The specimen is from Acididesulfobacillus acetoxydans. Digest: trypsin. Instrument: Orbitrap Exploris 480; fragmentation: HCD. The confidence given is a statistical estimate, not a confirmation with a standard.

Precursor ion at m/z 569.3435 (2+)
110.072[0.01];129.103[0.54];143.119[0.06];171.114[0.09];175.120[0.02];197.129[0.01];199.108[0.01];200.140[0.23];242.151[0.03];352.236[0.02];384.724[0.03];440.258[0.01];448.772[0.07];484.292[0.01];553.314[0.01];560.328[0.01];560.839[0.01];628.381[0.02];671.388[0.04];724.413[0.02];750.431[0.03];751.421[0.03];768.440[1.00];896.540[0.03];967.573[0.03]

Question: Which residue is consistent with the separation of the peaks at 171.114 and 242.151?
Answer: Gap: 71.037 | Match: alanine (A) | Residue mass: 71.037

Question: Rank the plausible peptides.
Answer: GLAKPTPANLR
Conf.: 99%
Alternatives: nothing close

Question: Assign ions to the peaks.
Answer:
768.440 y7
200.140 int(AK)
171.114 b2
448.772 y8++
143.119 a2
671.388 y6
896.540 y8
750.431 y7-H2O
967.573 y9
242.151 b3
384.724 y7++
751.421 y7-NH3
352.236 b4-H2O
175.120 y1
553.314 y5-NH3
484.292 y9++
440.258 y8-NH3++
199.108 int(PT)

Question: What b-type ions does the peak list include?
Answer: b2 and b3.